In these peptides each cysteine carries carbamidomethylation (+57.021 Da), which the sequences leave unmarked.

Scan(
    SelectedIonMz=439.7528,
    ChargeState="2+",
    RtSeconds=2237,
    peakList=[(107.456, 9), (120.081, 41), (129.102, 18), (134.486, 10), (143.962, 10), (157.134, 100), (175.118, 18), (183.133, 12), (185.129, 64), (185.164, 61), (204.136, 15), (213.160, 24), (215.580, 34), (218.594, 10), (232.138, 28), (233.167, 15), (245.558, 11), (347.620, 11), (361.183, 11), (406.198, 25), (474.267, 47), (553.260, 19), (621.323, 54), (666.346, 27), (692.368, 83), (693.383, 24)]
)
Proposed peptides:
1) IVLFSDGK (secure, 99%)
Modifications: none | Formula: C41H67N9O12 | Calculated mass: 877.4909 Da | Precursor mass error: +0.1 ppm | Cleavages seen: 4 of 7 | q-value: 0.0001 | Taxon: Mycobacterium tuberculosis | Precursor neutral mass: 877.491 Da | Order not fixed by the main ion series: I1-V2, S5-D6, G7-K8
Assignments:
mz,ion
204.14,y2
406.20,y4
553.26,y5
666.35,y6
213.16,b2
129.10,y1-H2O
185.16,a2
120.08,F immonium

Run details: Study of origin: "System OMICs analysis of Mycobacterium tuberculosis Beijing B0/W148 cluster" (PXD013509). Source species: Mycobacterium tuberculosis. Sample details: material: cells; medium: Middlebrook 7H9 with OADC; extract: whole-cell lysate, in-gel trypsin digest. The digest was prepared with trypsin. The data come from Q Exactive.